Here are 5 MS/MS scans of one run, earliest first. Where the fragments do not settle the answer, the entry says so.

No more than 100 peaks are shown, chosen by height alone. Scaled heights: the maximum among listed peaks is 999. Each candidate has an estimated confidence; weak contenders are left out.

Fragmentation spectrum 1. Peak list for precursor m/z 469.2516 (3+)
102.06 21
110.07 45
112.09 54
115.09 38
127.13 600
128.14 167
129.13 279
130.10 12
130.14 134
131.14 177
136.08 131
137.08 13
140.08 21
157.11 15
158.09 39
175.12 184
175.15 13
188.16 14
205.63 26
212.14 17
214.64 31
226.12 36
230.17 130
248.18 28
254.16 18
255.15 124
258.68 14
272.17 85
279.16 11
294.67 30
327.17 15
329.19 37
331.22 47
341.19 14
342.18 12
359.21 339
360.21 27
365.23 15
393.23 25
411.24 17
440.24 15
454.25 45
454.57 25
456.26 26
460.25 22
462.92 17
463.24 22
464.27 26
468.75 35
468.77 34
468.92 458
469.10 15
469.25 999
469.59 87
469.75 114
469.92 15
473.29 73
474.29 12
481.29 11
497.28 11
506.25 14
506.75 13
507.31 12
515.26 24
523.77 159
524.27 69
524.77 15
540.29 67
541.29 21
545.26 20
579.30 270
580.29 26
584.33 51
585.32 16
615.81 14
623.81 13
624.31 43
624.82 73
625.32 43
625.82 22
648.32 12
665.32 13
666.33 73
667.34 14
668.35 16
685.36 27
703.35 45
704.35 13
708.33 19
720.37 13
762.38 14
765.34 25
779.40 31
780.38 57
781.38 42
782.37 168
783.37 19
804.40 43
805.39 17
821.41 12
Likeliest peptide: (tmt)-EPQTYERPR via the M+1 peak
Confidence: secure, 99%
Other candidates: none found
Modifications: a TMT 6/10/11-plex tag on the N-terminus; Chemical formula: C58[13C]4H98N17[15N]O19; Calculated mass: 1403.7360 Da; Intensity explained: 49%; Protein's organism: Gallus gallus
What each peak is: 102.06: imm. E, 112.09: imm. R-NH3, 127.13: reporter, 128.14: reporter, 129.13: reporter, 130.14: reporter, 131.14: reporter, 136.08: imm. Y, 137.08: imm. Y isotope, 157.11: y1-H2O, 158.09: y1-NH3, 175.12: y1, 214.64: y3++, 226.12: internal PQ, 230.17: cleaved tag, 254.16: y2-H2O, 255.15: y2-NH3, 272.17: y2, 279.16: y4++, 327.17: internal PQT, 331.22: a1, 359.21: b1, 360.21: b1 isotope, 411.24: y3-NH3, 456.26: b2, 462.92: precursor-H2O+++, 463.24: precursor-NH3+++, 515.26: y8-NH3++, 523.77: y8++, 524.27: y8++ isotope, 524.77: y8++ 2nd isotope, 540.29: y4-NH3, 584.33: b3, 585.32: b3 isotope, 615.81: b8++, 668.35: b4-NH3, 685.36: b4, 703.35: y5-NH3, 720.37: y5, 804.40: y6-NH3, 821.41: y6

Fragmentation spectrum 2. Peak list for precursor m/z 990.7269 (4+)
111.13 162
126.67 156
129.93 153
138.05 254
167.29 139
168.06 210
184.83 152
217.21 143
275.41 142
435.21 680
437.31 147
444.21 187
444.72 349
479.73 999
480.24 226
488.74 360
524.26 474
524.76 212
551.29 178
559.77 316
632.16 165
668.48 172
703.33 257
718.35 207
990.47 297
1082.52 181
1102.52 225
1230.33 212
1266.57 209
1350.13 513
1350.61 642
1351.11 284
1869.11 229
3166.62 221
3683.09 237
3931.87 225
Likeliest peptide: (tmt)-QC(cam)GQTTAAAAAPAPATHGPEPQSPGASDSPTVSPQSSGR via the M+1 peak
Confidence: uncertain, 60%
Other candidates: something else [uncertain, 40%]
What each peak is: 703.33: b4, 718.35: y7, 990.47: precursor++++, 1350.13: y28++

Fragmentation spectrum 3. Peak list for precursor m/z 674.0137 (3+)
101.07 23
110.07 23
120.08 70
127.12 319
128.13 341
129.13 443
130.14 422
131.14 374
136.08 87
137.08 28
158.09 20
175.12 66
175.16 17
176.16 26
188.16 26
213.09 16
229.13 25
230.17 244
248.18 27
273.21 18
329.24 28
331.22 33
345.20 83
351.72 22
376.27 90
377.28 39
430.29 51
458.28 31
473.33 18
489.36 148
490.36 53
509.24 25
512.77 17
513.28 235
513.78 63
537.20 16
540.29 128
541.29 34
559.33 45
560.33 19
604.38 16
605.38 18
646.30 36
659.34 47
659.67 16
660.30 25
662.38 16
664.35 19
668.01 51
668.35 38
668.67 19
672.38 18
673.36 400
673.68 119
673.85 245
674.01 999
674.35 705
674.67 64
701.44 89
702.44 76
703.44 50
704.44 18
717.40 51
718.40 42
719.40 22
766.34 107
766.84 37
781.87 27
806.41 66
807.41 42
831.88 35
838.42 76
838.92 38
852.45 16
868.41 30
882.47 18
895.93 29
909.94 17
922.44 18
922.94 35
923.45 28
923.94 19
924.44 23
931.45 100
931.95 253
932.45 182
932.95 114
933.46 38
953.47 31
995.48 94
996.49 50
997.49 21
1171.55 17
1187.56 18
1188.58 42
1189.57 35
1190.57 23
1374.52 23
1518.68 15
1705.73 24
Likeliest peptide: (tmt)-DLTTGYDSSQPDLK(tmt) plus a sodium ion in place of a proton (+21.982 Da), site not determined
Confidence: probable, 90%
Other candidates: none found
What each peak is: 101.07: imm. Q, 127.12: reporter, 128.13: reporter, 129.13: reporter, 130.14: reporter, 131.14: reporter, 136.08: imm. Y, 230.17: cleaved tag, 345.20: b1, 376.27: y1, 377.28: y1 isotope, 430.29: a2, 458.28: b2, 489.36: y2, 490.36: y2 isotope, 559.33: b3, 560.33: b3 isotope, 604.38: y3, 668.01: precursor-H2O+++, 668.35: precursor-H2O+++ isotope, 674.01: precursor+++, 674.35: precursor+++ isotope, 701.44: y4, 702.44: y4 isotope, 703.44: y4 2nd isotope, 704.44: y4 3rd isotope, 717.40: b5, 781.87: y12++, 838.42: y13++, 838.92: y13++ isotope

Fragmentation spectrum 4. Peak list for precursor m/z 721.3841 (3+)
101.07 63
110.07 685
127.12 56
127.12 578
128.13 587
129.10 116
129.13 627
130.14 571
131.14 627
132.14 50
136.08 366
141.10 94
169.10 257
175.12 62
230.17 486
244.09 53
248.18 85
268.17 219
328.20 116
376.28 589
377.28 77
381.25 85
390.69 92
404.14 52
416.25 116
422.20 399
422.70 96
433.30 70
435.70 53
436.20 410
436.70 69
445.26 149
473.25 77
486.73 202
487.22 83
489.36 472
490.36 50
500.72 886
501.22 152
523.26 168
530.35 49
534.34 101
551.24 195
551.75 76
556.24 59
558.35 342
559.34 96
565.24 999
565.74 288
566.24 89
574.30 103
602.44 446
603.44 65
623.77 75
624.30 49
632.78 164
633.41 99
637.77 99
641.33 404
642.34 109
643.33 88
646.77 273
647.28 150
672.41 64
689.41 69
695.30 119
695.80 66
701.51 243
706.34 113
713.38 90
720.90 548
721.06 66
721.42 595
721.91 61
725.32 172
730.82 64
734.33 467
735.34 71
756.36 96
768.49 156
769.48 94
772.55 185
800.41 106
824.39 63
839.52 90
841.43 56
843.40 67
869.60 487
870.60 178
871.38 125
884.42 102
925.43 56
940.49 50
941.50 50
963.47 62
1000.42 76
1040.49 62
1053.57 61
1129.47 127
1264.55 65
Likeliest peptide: (tmt)-EQSC(cam)HEEYPAVLIK(tmt) via the M+1 peak
Confidence: secure, 99%
Other candidates: none found
Modifications: a TMT 6/10/11-plex tag on the N-terminus, carbamidomethylation on C4 and a TMT 6/10/11-plex tag on K14; Chemical formula: C90[13C]8H155N21[15N]2O29S; Calculated mass: 2160.1291 Da; Intensity explained: 66%; Protein's organism: Gallus gallus
What each peak is: 101.07: imm. Q, 110.07: imm. H, 127.12: reporter, 128.13: reporter, 129.13: reporter, 130.14: reporter, 131.14: reporter, 132.14: reporter isotope, 136.08: imm. Y, 141.10: internal PA-CO, 169.10: internal PA, 230.17: cleaved tag, 268.17: internal PAV, 376.28: y1, 377.28: y1 isotope, 381.25: internal PAVL, 436.20: b5++, 436.70: b5++ isotope, 489.36: y2, 490.36: y2 isotope, 500.72: b6++, 501.22: b6++ isotope, 556.24: b7-H2O++, 565.24: b7++, 565.74: b7++ isotope, 574.30: b3, 602.44: y3, 603.44: y3 isotope, 637.77: b8-H2O++, 646.77: b8++, 647.28: b8++ isotope, 695.30: b9++, 695.80: b9++ isotope, 701.51: y4, 706.34: a4, 730.82: b10++, 734.33: b4, 735.34: b4 isotope, 772.55: y5, 869.60: y6, 870.60: y6 isotope, 871.38: b5, 884.42: b13-H2O++, 1000.42: b6, 1129.47: b7

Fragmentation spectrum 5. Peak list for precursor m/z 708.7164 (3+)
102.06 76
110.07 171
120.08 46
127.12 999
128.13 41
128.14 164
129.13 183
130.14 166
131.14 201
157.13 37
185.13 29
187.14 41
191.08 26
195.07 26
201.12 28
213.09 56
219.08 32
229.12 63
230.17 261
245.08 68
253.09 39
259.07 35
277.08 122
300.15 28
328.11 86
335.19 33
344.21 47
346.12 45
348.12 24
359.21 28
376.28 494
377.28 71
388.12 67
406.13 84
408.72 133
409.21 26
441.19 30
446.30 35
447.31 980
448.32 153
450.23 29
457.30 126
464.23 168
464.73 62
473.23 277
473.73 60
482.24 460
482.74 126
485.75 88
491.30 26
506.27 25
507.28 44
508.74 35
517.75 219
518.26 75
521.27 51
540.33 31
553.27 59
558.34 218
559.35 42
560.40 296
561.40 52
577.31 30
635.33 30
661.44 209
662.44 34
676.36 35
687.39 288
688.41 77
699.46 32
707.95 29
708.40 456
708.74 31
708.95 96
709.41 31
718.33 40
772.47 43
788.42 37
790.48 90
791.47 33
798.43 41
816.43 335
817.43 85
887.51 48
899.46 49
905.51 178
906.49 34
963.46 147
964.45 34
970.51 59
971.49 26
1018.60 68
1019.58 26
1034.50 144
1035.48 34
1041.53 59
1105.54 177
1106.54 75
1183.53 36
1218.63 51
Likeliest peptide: (tmt)-NLTEEM(ox)AALDETIAK(tmt) via the M+1 peak
Confidence: secure, 99%
Other candidates: none found
Modifications: a TMT 6/10/11-plex tag on the N-terminus, oxidation on M6 and a TMT 6/10/11-plex tag on K15; Chemical formula: C85[13C]8H157N19[15N]2O32S; Calculated mass: 2122.1233 Da; Intensity explained: 66%
What each peak is: 102.06: imm. E, 127.12: reporter, 128.13: reporter, 128.14: reporter, 129.13: reporter, 130.14: reporter, 131.14: reporter, 157.13: internal AL-CO, 185.13: internal AL, 191.08: internal M(ox)A-CO, 201.12: internal LD-CO, 219.08: internal M(ox)A, 229.12: internal LD, 230.17: cleaved tag, 245.08: internal DE, 259.07: internal EM(ox)-H2O, 277.08: internal EM(ox), 328.11: internal DET-H2O, 346.12: internal DET, 376.28: y1, 377.28: y1 isotope, 388.12: internal EEM(ox)-H2O, 406.13: internal EEM(ox), 447.31: y2, 448.32: y2 isotope, 457.30: b2, 540.33: b3-H2O, 558.34: b3, 559.35: b3 isotope, 560.40: y3, 561.40: y3 isotope, 661.44: y4, 687.39: b4, 772.47: y5-H2O, 790.48: y5, 798.43: b5-H2O, 816.43: b5, 817.43: b5 isotope, 887.51: y6-H2O, 899.46: b6-CH4SO, 905.51: y6, 963.46: b6, 970.51: b7-CH4SO, 1018.60: y7, 1034.50: b7, 1041.53: b8-CH4SO, 1105.54: b8, 1106.54: b8 isotope, 1218.63: b9

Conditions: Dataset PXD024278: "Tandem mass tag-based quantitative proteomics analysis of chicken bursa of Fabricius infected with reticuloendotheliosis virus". The sample was prepared from Gallus gallus. Sample details: strain: specific-pathogen-free chicken; material: bursa of Fabricius; fraction: 5. Digestion: trypsin. Mass spectrometer Q Exactive Plus, fragmentation HCD.